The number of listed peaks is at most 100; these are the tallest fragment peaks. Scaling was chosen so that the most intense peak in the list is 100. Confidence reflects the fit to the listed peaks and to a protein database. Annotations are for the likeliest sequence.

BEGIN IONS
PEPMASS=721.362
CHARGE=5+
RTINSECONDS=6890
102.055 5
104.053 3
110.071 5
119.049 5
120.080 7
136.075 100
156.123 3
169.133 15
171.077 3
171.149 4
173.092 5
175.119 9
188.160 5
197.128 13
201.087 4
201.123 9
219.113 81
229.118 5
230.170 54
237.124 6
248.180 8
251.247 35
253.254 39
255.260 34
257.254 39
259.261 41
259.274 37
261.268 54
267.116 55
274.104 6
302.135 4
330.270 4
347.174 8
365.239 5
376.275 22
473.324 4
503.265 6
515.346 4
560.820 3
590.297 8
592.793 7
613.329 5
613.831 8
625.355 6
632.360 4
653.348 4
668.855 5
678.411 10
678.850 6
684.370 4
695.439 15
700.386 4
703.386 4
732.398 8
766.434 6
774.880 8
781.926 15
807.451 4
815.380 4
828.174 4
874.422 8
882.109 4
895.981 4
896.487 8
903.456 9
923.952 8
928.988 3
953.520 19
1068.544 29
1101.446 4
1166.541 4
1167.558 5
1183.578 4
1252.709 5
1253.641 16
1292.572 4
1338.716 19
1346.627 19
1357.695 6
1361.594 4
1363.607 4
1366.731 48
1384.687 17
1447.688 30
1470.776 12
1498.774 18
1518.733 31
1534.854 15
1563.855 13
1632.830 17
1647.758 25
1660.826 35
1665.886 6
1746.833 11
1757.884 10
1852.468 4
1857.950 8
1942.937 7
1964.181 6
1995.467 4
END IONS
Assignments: 376.275 y_1 +K[TMT6plex], 695.439 y_3 +YR, 953.520 y_5 +EE, 1068.544 y_6 +D, 1183.578 y_7 +D, 1346.627 y_8 +Y, 1447.688 y_9 +T, 1518.733 y_10 +A, 1647.758 y_11 +E, 1746.833 y_12 +V, 1942.937 y_14 +PV, 1384.687 b_9, 1660.826 b_11 +YL, 1757.884 b_12 +P, 928.988 b_13^2 +V, 515.346 y_2-17, 678.411 y_3-17, 807.451 y_4-17, 1166.541 y_7-17, 815.380 y_11-18^2, 365.239 a_1, 1632.830 a_11, 302.135 int(EAT), 102.055 immonium E, 104.053 immonium M, 136.075 immonium Y, 230.170 intact tag
Putative IDs: {"[TMT6plex]-YMSTQQRPYYLPVVEATYDDEEYRK[TMT6plex]": "very high"}
Modified residues: a TMT 6/10/11-plex tag on the N-terminus and a TMT 6/10/11-plex tag on K25
Calculated monoisotopic mass: 3601.7805 Da
Intensity explained: 35%
Bond coverage: 13 of 24
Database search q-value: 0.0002
From protein: Hemicentin (MGAL_10B047027, A0A8B6FU41)
Residues: 2731-2755

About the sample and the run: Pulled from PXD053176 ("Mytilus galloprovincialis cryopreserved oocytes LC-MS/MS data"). organism=Mytilus galloprovincialis. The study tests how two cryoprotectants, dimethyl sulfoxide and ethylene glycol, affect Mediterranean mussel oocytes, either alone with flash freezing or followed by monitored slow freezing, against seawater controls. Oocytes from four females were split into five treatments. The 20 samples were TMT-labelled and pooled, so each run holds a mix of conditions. Recorded for this sample: material: oocytes; multiplexed conditions: seawater control, DMSO 1.5 M, ethylene glycol 1.5 M, each cryoprotectant with flash freezing or monitored slow freezing; fraction: 5. The digestion used trypsin. The mass spectrometer used for acquisition was LTQ Orbitrap Elite.